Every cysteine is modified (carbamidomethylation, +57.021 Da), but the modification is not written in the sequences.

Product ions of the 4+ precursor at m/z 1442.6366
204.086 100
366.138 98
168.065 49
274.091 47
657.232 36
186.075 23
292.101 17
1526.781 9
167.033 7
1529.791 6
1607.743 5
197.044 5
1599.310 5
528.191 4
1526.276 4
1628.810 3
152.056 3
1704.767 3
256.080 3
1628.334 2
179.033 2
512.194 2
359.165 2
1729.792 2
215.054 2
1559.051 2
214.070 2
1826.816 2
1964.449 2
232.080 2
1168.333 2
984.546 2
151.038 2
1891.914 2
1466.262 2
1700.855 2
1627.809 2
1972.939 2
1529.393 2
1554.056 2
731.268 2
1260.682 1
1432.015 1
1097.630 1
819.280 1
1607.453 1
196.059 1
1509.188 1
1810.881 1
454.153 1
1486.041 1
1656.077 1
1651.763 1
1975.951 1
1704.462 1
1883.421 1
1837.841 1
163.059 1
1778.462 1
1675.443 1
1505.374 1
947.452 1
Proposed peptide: RSDSVILNVLYGPDAPTISPLN(+2919.04)TSYR
Confidence: probable
Not ruled out: -
PTMs: an N-glycan of composition HexNAc6Hex6Fuc1NeuAc2 on N22
Molecular formula: C238H384N42O121
Monoisotopic mass: 5766.5186 Da
Error: -0.2 ppm
Cleavages seen: 5 of 25
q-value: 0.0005
Neutral mass: 5766.517 Da
Residues whose order the peaks leave open: R1-D3, S4-V9, G12-D14, A15-R26
Identified fragments: b3 +RSD = 359.165, b9 = 984.546, b10 +L = 1097.630, b11 +Y = 1260.682, b14 +GPD = 1529.791, oxonium HexNAc-2H2O = 168.065, oxonium HexNAc-H2O = 186.075, oxonium HexNAc = 204.086, oxonium NeuAc-H2O = 274.091, oxonium NeuAc = 292.101, oxonium HexHexNAc = 366.138, oxonium HexHexNAcFuc = 512.194, oxonium Hex2HexNAc = 528.191, oxonium HexHexNAcNeuAc = 657.232, Y1^2+ = 1526.276, Y1+Fuc^2+ = 1599.310, Y2^2+ = 1627.809, Y2+Fuc^2+ = 1700.855, Y1^2+ 13C = 1526.781

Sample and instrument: The proteins had been digested by trypsin. Which fragmentation method? HCD.